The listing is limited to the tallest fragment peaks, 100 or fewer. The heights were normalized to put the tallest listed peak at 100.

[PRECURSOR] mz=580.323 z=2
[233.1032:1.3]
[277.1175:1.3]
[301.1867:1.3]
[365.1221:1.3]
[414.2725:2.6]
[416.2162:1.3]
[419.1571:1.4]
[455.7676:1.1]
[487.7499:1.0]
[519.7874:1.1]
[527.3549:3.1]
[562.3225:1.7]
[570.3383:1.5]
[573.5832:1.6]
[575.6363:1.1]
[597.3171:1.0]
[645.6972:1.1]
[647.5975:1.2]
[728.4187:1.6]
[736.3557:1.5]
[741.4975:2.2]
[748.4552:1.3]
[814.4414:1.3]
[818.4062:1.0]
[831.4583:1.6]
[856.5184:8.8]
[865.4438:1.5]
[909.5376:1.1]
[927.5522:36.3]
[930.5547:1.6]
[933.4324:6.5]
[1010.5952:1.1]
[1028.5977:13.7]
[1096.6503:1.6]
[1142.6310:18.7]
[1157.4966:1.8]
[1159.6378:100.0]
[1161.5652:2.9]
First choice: MTADK(hib)LIGPK (90%)
Mods: hydroxyisobutyrylation on K5; Molecular formula: C51H90N12O16S; Explained intensity: 74%; Cleavages seen: 7 of 9; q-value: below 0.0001; From protein: DnaJ heat shock protein family (Hsp40) member C13 (Dnajc13, D4AFX7); Location: 1887-1896; Observed mass: 1158.631 Da; Residues whose order the peaks leave open: G8-K10
Labelled peaks: {"y3": 301.1867, "y4": 414.2725, "y5": 527.3549, "y6": 741.4975, "y7": 856.5184, "y8": 927.5522, "y9": 1028.5977, "b4": 419.1571, "y8-H2O": 909.5376, "y8-NH3^2+": 455.7676, "y9-H2O": 1010.5952, "parent": 1159.6378}

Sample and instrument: Organism: Mus musculus. Conditions of this sample: material: kidney. Proteins were cut into peptides with trypsin. Analysis was carried out on timsTOF Pro. Fragment peaks have been charge-reduced to 1+ wherever their charge could be determined.